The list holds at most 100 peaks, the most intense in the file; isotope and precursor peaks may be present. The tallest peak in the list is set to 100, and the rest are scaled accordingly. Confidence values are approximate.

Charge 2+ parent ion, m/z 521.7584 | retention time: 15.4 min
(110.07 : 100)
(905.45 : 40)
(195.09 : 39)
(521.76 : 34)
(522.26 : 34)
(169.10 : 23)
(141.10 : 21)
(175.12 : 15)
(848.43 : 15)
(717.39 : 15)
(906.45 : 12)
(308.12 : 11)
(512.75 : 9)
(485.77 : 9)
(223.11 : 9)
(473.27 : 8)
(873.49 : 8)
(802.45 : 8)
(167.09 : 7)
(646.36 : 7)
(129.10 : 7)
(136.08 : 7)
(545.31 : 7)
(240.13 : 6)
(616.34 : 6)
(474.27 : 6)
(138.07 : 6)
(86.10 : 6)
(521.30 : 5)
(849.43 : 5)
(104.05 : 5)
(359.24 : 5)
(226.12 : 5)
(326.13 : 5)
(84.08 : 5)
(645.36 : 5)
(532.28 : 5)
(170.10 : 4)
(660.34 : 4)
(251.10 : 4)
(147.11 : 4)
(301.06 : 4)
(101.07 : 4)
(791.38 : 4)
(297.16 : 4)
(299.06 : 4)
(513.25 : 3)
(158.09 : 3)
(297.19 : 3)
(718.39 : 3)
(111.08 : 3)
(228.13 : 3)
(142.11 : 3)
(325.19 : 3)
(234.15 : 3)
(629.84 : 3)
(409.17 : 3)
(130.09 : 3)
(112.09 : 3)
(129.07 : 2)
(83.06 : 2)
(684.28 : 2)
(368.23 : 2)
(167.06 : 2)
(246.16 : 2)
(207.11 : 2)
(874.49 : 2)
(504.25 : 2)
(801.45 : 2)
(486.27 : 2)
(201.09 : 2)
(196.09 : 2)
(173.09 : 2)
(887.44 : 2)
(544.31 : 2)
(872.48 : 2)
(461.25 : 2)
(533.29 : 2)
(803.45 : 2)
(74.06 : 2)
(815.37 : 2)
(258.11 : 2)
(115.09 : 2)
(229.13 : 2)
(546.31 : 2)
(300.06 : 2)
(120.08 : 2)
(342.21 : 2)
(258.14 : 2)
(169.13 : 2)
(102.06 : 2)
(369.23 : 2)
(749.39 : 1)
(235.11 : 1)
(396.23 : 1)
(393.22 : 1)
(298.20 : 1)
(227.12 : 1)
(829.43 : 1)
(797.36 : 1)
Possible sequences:
  HGMTAGELAR, 99%
Chemical formula: C42H71N15O14S; Precursor error: -0.3 ppm; Explained intensity: 62%; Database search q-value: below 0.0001; Source protein: DUF1343 domain-containing protein (MXAN_4187, Q1D4R1); Organism: Myxococcus xanthus; Measured neutral mass: 1041.502 Da
Fragment assignments: y1+ at 175.12, y2+ at 246.16, y3+ at 359.24, y5+ at 545.31, y6+ at 616.34, y7+ at 717.39, y8+ at 848.43, y9+ at 905.45, b2+ at 195.09, b3+ at 326.13, b7+ at 684.28, b8+ at 797.36, y1-NH3+ at 158.09, y2-NH3+ at 229.13, y3-NH3+ at 342.21, y9-H2O+ at 887.44, b3-H2O+ at 308.12, b4-H2O+ at 409.17, a2+ at 167.09, p-H2O++ at 512.75, p++ at 521.76, int. AG-CO at 101.07, int. AG at 129.07, int. TA at 173.09, int. AGE at 258.11, imm T at 74.06, imm L/I at 86.10, imm E at 102.06, imm M at 104.05, imm H at 110.07, imm R-NH3 at 112.09, imm H iso1 at 111.08, b2+ iso1 at 196.09, p-H2O++ iso1 at 513.25, p++ iso1 at 522.26, y5+ iso1 at 546.31, y7+ iso1 at 718.39, y8+ iso1 at 849.43, y9+ iso1 at 906.45
Another precursor seems to contribute: SYMQAANTR, 2+, precursor 521.24. Ions: b2+ at 251.10, y4+ at 461.25, y5+ at 532.28, y6+ at 660.34, y7+ at 791.38

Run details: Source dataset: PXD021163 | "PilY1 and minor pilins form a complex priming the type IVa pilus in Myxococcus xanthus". The sample was prepared from Myxococcus xanthus DK 1622. Conditions of this sample: strain: DK1622 derivative. Cleaved with trypsin. Instrument: Q Exactive.